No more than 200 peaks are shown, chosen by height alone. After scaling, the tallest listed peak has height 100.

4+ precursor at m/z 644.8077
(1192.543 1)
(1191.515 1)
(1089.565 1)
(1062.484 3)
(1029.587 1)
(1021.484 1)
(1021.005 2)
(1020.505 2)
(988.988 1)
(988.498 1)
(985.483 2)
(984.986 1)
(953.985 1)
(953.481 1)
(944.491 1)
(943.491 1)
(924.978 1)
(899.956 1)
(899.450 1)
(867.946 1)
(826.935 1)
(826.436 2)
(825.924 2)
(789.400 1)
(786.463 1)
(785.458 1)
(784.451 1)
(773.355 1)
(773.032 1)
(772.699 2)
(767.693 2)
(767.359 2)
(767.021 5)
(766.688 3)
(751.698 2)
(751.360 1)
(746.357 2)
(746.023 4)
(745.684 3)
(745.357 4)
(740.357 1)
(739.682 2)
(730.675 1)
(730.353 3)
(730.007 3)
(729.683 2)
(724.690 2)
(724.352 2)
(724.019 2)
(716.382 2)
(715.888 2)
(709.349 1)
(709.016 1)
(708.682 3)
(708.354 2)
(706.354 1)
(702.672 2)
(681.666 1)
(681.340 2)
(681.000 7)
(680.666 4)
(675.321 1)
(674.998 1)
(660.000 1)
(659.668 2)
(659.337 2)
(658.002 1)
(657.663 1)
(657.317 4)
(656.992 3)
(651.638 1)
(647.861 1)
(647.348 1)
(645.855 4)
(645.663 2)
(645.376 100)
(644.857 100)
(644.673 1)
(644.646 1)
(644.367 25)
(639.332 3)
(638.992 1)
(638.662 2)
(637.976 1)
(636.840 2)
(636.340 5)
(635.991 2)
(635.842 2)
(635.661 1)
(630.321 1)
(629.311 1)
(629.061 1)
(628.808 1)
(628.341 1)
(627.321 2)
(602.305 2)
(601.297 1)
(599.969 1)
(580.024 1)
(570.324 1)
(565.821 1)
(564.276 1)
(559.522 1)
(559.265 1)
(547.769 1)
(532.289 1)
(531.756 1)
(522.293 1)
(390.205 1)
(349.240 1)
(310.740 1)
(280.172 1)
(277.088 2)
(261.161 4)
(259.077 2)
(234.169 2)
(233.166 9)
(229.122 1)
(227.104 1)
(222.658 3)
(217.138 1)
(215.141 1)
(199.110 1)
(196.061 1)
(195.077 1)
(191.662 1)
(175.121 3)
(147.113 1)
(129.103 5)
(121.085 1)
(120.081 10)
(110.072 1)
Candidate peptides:
- FLEM[Oxidation]AGNM[Oxidation]GYHYVNKTEDIRR (near certain, 99%)
Modifications: oxidation on M4 and oxidation on M8; Calculated mass: 2575.1948 Da; Precursor error: +2.7 ppm; Backbone bonds with an ion: 13 of 20; From protein: FAD-dependent pyridine nucleotide-disulfide oxidoreductase (DEACI_0789, A0A8S0WHM5); Position in protein: 232-252
Marked peaks: y(1)+ +R = 175.121 | y(3)++ +IR = 222.658 | y(4)++ +D = 280.172 | y(9)++ = 565.821 | y(10)++ +Y = 647.348 | y(11)++ +H = 715.888 | y(13)++ +GY = 825.924 | y(14)++ +M[Oxidation] = 899.450 | y(14)+++ = 599.969 | y(15)+++ +N = 637.976 | y(16)++ +G = 984.986 | y(16)+++ = 656.992 | y(17)++ +A = 1020.505 | y(17)+++ = 680.666 | y(18)+++ +M[Oxidation] = 729.683 | y(19)+++ +E = 772.699 | b(2)+ +FL = 261.161 | b(3)+ +E = 390.205 | y(17)-CH4SO++ = 988.498 | b(20)-H2O++ = 1192.543 | a(2)+ = 233.166 | immonium H = 110.072 | immonium F = 120.081 | immonium F iso1 = 121.085 | a(2)+ iso1 = 234.169 | y(17)+++ iso1 = 681.000 | y(17)+++ iso2 = 681.340 | y(19)+++ iso1 = 773.032 | y(14)++ iso1 = 899.956 | y(17)++ iso1 = 1021.005

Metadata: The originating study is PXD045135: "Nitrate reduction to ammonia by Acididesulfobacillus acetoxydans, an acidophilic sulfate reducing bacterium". The specimen is from Acididesulfobacillus acetoxydans. Protein digestion was performed with trypsin. Fragmentation by HCD; spectra measured on Orbitrap Exploris 480.